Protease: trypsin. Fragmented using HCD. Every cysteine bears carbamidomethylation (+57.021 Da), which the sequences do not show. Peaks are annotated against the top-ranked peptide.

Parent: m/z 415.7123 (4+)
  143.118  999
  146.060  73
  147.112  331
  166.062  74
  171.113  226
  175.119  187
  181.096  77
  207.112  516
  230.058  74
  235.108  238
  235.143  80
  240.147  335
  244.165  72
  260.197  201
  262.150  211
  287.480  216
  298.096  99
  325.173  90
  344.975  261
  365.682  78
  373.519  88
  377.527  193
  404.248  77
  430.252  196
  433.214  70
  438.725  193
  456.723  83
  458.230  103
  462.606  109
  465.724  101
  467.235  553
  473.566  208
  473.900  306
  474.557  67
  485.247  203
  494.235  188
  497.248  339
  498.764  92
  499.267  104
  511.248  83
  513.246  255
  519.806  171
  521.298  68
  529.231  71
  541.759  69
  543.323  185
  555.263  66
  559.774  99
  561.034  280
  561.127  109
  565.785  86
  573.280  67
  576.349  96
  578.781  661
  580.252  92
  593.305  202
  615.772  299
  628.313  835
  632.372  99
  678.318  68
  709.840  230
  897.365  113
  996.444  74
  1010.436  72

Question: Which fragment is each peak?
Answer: {"a2": 143.12, "y1": 147.11, "b2": 171.11, "y2": 260.20, "y11 3+": 473.57, "y11 3+ isotope": 473.90, "y12 3+": 497.25, "y8 2+": 498.76, "y8 2+ isotope": 499.27, "y9 2+": 578.78, "y10 2+": 628.31, "y11 2+": 709.84}

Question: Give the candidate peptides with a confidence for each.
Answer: GLAYVCHQRGEELK
Confidence in the match: 0.99

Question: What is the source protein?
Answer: Glutamine--tRNA ligase (QARS1, P47897), residues 353 to 366.

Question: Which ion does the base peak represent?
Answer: That's a2 at m/z 143.118, in other words the first 2 residues (GL), charge 1+, minus CO.

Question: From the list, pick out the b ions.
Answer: b2.